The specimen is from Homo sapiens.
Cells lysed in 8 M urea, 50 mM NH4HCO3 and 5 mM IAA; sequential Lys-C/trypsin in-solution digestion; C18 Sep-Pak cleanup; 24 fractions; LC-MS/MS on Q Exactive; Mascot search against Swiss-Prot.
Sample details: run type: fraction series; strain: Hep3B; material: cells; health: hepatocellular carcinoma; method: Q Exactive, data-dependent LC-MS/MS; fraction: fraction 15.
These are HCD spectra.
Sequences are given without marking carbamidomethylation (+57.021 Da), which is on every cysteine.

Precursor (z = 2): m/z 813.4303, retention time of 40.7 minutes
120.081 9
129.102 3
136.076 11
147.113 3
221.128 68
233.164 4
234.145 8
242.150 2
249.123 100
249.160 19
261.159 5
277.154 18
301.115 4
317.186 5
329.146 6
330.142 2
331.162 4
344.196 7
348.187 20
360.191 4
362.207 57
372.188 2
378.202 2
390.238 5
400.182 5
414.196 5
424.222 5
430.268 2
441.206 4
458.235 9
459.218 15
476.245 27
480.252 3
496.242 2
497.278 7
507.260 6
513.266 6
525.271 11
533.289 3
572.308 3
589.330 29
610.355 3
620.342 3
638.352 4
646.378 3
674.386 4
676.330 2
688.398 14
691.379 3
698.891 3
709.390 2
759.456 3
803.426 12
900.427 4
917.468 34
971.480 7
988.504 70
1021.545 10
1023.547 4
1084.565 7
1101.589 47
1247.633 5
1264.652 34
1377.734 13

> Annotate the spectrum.
ion	m/z
y1 +K	147.113
y2 +S	234.145
y3 +N	348.187
y4 +Q	476.245
y5 +I	589.330
y6 +V	688.398
y7 +D	803.426
y8 +N	917.468
y9 +A	988.504
y10 +L	1101.589
y11 +Y	1264.652
y12 +L	1377.734
b2 +TF	249.123
b3 +L	362.207
b4 +Y	525.271
b5 +L	638.352
b6 +A	709.390
y1-H2O	129.102
y3-NH3	331.162
y4-H2O	458.235
y4-NH3	459.218
y5-NH3	572.308
y9-NH3	971.480
y10-NH3	1084.565
y11-NH3	1247.633
b3-H2O	344.196
b4-H2O	507.260
b5-H2O	620.342
b6-H2O	691.379
a2	221.128
a4	497.278
a5	610.355
internal FL-CO	233.164
internal IQ	242.150
internal LY-CO	249.160
internal FL	261.159
internal LY	277.154
internal AND	301.115
internal NDV	329.146
internal QNS	330.142
internal LYL	390.238
internal ANDV	400.182
internal LAND	414.196
internal FLY	424.222
Imm-F	120.081
Imm-Y	136.076

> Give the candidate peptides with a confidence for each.
TFLYLANDVIQNSK [99%]

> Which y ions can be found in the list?
y1, y2, y3, y4, y5, y6, y7, y8, y9, y10, y11 and y12.

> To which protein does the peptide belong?
Regulation of nuclear pre-mRNA domain-containing protein 1B (RPRD1B, Q9NQG5), residues 58 to 71; number of other genes with the same peptide: 1.